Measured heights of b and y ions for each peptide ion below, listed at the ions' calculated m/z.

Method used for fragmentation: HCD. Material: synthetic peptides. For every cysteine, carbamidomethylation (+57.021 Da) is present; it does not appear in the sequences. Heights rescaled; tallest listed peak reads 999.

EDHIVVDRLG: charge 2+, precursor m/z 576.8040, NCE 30
{658.388, 999} = y6; {382.136, 539} = b3; {454.769, 470} = y8^2+
{771.472, 420} = y7; {559.320, 360} = y5; {495.220, 190} = b4
{460.251, 120} = y4; {345.224, 100} = y3; {594.288, 90} = b5
{512.283, 80} = y9^2+; {482.746, 50} = b8^2+; {539.288, 40} = b9^2+
{189.123, 20} = y2; {693.357, 20} = b6; {808.384, 20} = b7
{908.531, 20} = y8

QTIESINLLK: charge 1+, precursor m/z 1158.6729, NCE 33
{487.324, 999} = y4; {687.440, 539} = y6; {786.399, 360} = b7
{472.240, 330} = b4; {559.272, 310} = b5; {816.483, 300} = y7
{230.114, 290} = b2; {899.483, 290} = b8; {600.408, 270} = y5
{260.197, 200} = y2; {373.281, 200} = y3; {343.198, 160} = b3
{929.567, 160} = y8; {672.356, 120} = b6; {1012.567, 110} = b9
{147.113, 70} = y1; {1030.614, 50} = y9

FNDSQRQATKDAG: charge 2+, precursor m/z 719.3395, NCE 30
{646.305, 999} = b11^2+; {681.823, 490} = b12^2+; {1048.481, 290} = b9
{947.433, 200} = b8; {390.198, 190} = y4; {588.784, 150} = y11^2+
{531.270, 140} = y10^2+; {1176.576, 120} = b10; {645.805, 110} = y12^2+
{491.246, 100} = y5; {262.119, 90} = b2; {748.337, 70} = b6
{876.396, 70} = b7; {377.146, 60} = b3; {1061.533, 50} = y10
{562.283, 40} = y6; {846.443, 40} = y8; {974.501, 30} = y9
{464.178, 20} = b4; {474.220, 20} = b8^2+; {690.342, 20} = y7
{1291.603, 20} = b11; {438.702, 10} = b7^2+; {524.744, 10} = b9^2+
{592.236, 10} = b5

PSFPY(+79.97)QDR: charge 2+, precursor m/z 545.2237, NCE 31
{758.287, 999} = y5; {379.647, 370} = y5^2+; {992.387, 370} = y7
{905.355, 280} = y6; {185.092, 240} = b2; {453.181, 200} = y6^2+
{175.119, 110} = y1; {661.234, 60} = y4; {332.160, 50} = b3
{418.204, 20} = y3; {290.146, 10} = y2; {915.328, 10} = b7

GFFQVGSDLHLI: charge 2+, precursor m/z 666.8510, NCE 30
{754.409, 999} = y7; {853.478, 759} = y8; {382.245, 310} = y3
{352.166, 260} = b3; {205.097, 240} = b2; {480.224, 160} = b4
{495.329, 160} = y4; {579.293, 130} = b5; {981.536, 110} = y9
{697.388, 100} = y6; {1128.605, 100} = y10; {564.806, 70} = y10^2+
{491.272, 60} = y9^2+; {245.186, 40} = y2; {132.102, 30} = y1

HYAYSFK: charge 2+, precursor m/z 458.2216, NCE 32
{301.130, 999} = b2; {147.113, 709} = y1; {615.314, 589} = y5
{778.377, 539} = y6; {294.181, 440} = y2; {381.213, 410} = y3
{372.167, 350} = b3; {535.230, 340} = b4; {622.262, 320} = b5
{544.277, 190} = y4

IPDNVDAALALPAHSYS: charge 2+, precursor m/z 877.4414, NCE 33
{661.294, 999} = y6; {493.204, 430} = y4; {440.214, 190} = b4
{774.378, 190} = y7; {796.384, 190} = b8; {980.505, 170} = b10
{539.282, 130} = b5; {1215.600, 130} = y12; {845.415, 120} = y8
{211.144, 100} = b2; {654.309, 100} = b6; {958.499, 100} = y9
{326.171, 90} = b3; {1029.536, 90} = y10; {1100.573, 70} = y11
{564.241, 60} = y5; {909.468, 60} = b9; {1093.589, 60} = b11
{725.346, 50} = b7; {699.872, 40} = b14^2+; {743.388, 40} = b15^2+
{820.899, 40} = y16^2+; {1543.739, 40} = y15; {1314.669, 30} = y13
{1261.679, 20} = b13; {1428.712, 20} = y14; {1640.792, 20} = y16
{356.145, 10} = y3

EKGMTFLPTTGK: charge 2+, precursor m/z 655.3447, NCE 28
{503.282, 999} = y5; {1052.544, 869} = y10; {864.483, 490} = y8
{763.435, 330} = y7; {590.823, 300} = y11^2+; {616.366, 290} = y6
{204.134, 130} = y2; {807.407, 130} = b7; {258.145, 120} = b2
{305.182, 120} = y3; {995.523, 120} = y9; {315.166, 100} = b3
{446.207, 100} = b4; {147.113, 50} = y1; {406.230, 50} = y4
{547.254, 40} = b5; {694.323, 30} = b6; {1106.555, 30} = b10
{1163.577, 30} = b11; {1005.507, 20} = b9

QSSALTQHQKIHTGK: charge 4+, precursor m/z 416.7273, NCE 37
{305.182, 999} = y3; {442.241, 739} = y4; {474.772, 649} = y8^2+
{204.134, 539} = y2; {589.325, 529} = y10^2+; {683.420, 370} = y6
{555.325, 330} = y5; {147.113, 280} = y1; {948.537, 280} = y8
{811.478, 260} = y7; {645.867, 230} = y11^2+; {221.624, 120} = y4^2+
{393.219, 110} = y10^3+; {316.851, 90} = y8^3+; {216.098, 30} = b2
{430.914, 30} = y11^3+; {538.802, 30} = y9^2+; {278.166, 20} = y5^2+
{374.167, 20} = b4; {681.386, 20} = y12^2+; {1076.596, 20} = y9

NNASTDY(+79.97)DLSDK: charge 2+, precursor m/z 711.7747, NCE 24
{1123.419, 999} = y9; {229.093, 659} = b2; {1194.456, 539} = y10
{1036.387, 529} = y8; {300.130, 509} = b3; {935.339, 260} = y7
{820.312, 130} = y6; {387.162, 120} = b4; {349.172, 110} = y3
{462.256, 60} = y4; {654.753, 60} = y11^2+; {577.283, 50} = y5
{518.697, 40} = y8^2+; {562.213, 40} = y9^2+; {597.732, 40} = y10^2+
{147.113, 30} = y1; {262.140, 30} = y2; {603.237, 10} = b6
{1074.378, 10} = b9; {1276.437, 10} = b11